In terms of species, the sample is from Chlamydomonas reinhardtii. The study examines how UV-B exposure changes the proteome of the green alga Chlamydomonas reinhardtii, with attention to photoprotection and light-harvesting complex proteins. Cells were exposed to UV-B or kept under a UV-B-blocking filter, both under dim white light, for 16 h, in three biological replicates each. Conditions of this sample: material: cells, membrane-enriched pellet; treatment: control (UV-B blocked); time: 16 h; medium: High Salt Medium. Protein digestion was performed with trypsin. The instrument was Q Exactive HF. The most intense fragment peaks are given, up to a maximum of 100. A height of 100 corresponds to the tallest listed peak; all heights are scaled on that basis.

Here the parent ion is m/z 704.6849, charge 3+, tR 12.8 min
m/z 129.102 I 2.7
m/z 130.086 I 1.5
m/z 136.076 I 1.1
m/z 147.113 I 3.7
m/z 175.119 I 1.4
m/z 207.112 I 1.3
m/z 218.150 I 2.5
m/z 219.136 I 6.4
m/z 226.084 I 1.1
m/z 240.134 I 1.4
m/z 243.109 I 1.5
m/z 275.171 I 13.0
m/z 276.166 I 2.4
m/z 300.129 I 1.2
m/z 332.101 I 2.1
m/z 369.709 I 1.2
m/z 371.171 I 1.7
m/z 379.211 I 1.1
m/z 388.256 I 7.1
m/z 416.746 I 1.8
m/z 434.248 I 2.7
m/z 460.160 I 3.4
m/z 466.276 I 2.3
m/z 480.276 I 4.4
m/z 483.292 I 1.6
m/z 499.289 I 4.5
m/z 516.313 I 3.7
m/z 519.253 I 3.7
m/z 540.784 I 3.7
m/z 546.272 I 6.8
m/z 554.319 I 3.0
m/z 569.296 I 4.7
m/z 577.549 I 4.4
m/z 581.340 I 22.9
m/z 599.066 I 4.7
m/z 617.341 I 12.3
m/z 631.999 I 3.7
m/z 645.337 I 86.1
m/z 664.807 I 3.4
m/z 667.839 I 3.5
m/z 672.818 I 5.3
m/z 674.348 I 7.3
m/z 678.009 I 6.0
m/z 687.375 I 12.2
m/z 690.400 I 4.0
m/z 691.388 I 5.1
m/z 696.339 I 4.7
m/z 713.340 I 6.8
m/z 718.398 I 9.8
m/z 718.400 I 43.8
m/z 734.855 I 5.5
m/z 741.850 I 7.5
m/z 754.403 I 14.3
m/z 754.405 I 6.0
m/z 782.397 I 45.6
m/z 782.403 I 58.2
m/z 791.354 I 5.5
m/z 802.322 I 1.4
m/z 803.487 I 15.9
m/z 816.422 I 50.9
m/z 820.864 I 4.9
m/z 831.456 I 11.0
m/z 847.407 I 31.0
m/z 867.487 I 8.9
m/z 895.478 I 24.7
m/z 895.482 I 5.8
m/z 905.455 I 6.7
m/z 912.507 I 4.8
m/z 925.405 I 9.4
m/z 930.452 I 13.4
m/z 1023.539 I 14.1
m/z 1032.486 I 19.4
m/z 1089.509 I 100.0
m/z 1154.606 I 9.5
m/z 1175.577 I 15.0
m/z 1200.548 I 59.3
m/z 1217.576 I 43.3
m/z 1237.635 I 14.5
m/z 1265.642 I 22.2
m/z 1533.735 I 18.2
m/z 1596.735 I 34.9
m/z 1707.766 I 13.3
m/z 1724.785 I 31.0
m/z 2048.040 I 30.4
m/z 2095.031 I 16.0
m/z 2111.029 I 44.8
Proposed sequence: M[Oxidation]REIVHIQGGQC[Carbamidomethyl]GNQIGAK
Confidence: 99%
PTMs: oxidation on M1 and carbamidomethylation on C12
Chemical formula: C86H146N30O28S2
Mass error: -1.7 ppm
Intensity explained: 60%
Bond coverage: 15 of 18
Protein's organism: Chlamydomonas reinhardtii
Precursor neutral mass: 2111.033 Da
Stretches of unproven order: M1-I4
Identified fragments: 147.11 [y1] | 218.15 [y2] | 275.17 [y3] | 388.26 [y4] | 516.31 [y5] | 687.38 [y7] | 847.41 [y8] | 1032.49 [y10] | 1089.51 [y11] | 1217.58 [y12] | 546.27 [b4] | 645.34 [b5] | 782.40 [b6] | 895.48 [b7] | 1023.54 [b8] | 540.78 [b9^2] | 569.30 [b10^2] | 1265.64 [b11] | 713.34 [b12^2] | 741.85 [b13^2] | 1596.74 [b14] | 1724.79 [b15] | 129.10 [y1-18] | 130.09 [y1-17] | 499.29 [y5-17] | 1200.55 [y12-17] | 581.34 [b5-64] | 718.40 [b6-64] | 1707.77 [b15-17] | 617.34 [a5] | 754.40 [a6] | 867.49 [a7] | 243.11 [internal NQ] | 300.13 [internal GNQ] | 332.10 [internal C[Carbamidomethyl]GN] | 379.21 [internal HIQ] | 460.16 [internal QC[Carbamidomethyl]GN]